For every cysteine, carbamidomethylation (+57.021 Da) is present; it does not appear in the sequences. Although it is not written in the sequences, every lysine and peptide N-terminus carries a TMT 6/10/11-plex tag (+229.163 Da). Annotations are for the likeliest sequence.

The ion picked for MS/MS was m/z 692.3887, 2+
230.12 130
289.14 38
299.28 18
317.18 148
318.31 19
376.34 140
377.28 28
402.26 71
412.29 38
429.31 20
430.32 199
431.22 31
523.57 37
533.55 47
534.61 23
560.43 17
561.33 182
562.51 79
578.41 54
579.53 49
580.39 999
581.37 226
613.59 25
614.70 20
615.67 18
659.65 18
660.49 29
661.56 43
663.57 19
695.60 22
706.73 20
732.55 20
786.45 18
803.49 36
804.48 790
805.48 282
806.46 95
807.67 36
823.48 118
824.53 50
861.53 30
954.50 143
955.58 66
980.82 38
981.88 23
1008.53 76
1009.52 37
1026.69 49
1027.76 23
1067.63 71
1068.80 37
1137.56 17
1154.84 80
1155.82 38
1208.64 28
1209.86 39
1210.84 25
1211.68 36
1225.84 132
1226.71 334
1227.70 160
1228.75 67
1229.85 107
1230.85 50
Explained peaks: a1 289.14; b1 317.18; y1 376.34; y1 isotope 377.28; a2 402.26; b2 430.32; b2 isotope 431.22; b3 561.33; b3 isotope 562.51; y3 580.39; y3 isotope 581.37; b5-H2O 786.45; b5 804.48; y5 823.48; y5 isotope 824.53; b6 861.53; y6 954.50; y6 isotope 955.58; b7 1008.53; b7 isotope 1009.52; y7 1067.63; y7 isotope 1068.80
Candidate peptides: {"SLMQDGFK": "99%"}
Modified residues: only the fixed ones | Chemical formula: C56[13C]8H104N12[15N]2O17S | Calculated mass: 1382.7634 Da | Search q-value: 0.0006 | Observed mass: 1382.763 Da | Residues the ladder does not order: Q4-D5

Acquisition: The material is from Pelagomonas calceolata. Sample conditions: strain: CCMP1756; material: cells; medium: Aquil synthetic seawater; mixed conditions: iron replete, deplete and resupply at high and low light, day and night, plus pooled reference; fraction: 4. The digest was prepared with trypsin. For these measurements the instrument was LTQ Orbitrap Velos and fragmentation was done by CID. Fragment tolerance: 0.5 m/z.